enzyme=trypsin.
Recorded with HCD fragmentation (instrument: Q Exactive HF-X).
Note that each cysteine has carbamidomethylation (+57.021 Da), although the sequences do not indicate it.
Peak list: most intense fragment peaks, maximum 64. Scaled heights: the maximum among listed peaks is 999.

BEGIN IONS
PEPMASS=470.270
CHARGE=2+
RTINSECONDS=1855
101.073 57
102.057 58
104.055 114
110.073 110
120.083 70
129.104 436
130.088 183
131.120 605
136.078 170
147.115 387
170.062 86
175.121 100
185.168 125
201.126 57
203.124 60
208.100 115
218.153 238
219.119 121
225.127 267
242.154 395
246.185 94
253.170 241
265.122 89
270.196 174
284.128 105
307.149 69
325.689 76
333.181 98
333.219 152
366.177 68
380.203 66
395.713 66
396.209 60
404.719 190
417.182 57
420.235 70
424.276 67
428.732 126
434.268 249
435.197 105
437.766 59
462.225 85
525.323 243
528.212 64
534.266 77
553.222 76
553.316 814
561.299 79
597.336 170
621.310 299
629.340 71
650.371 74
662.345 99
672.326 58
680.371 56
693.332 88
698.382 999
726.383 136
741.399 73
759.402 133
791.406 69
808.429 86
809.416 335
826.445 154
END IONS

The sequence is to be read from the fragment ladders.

With a charge of 2+, the precursor at m/z 470.270 amounts to 938.525 Da as a neutral molecule.

y fragments, read from the C-terminus, starting with one water and one proton (19.018):
y1 147.115: +128.097 = K
y2 246.185: +99.070 = V
y3 333.219: +87.034 = S
y4 434.268: +101.049 = T
y5 597.336: +163.068 = Y
y6 698.382: +101.046 = T
y7 826.445: +128.063 = Q
Difference between MH+ and the last y ion: 113.09 = L/I

Sequence matched: LQTYTSVK (theoretical mass 938.507 Da). Note that the steps do not separate L from I.

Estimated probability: 0.99
Assignments: y_6+ (698.382); y_1-H2O+ (129.104); b_2+ (242.154); y_1+ (147.115); y_7-NH3+ (809.416); b_2-NH3+ (225.127); y_4+ (434.268); y_7-H2O++ (404.719); y_1-NH3+ (130.088); imm Y (136.078); y_5+ (597.336); y_7+ (826.445); y_3+ (333.219); y_2+ (246.185); y_7-H2O+ (808.429); imm Q (101.073); y_6-H2O+ (680.371)